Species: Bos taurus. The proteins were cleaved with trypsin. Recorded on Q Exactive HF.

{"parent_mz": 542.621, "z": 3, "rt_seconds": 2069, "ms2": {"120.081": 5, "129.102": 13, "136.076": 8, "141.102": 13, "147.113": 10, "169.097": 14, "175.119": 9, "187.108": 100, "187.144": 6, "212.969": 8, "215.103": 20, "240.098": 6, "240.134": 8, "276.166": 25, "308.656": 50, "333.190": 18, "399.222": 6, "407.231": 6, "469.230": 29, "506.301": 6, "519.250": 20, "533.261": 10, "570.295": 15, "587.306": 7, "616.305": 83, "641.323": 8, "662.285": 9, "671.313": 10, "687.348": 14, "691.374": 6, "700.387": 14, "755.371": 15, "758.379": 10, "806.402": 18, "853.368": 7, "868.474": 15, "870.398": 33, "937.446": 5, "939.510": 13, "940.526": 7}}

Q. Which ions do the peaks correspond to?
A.
m/z 175.119: y1
m/z 240.134: internal-PAA
m/z 308.656: y6++
m/z 333.190: y3
m/z 399.222: b7++
m/z 519.250: y5
m/z 587.306: b5
m/z 616.305: y6
m/z 687.348: y7
m/z 700.387: b6
m/z 758.379: y8
m/z 868.474: b8
m/z 939.510: b9

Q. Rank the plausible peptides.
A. {"IKTDELPAAAPADSAR": 0.99}

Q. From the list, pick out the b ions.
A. b5, b6, b7, b8 and b9.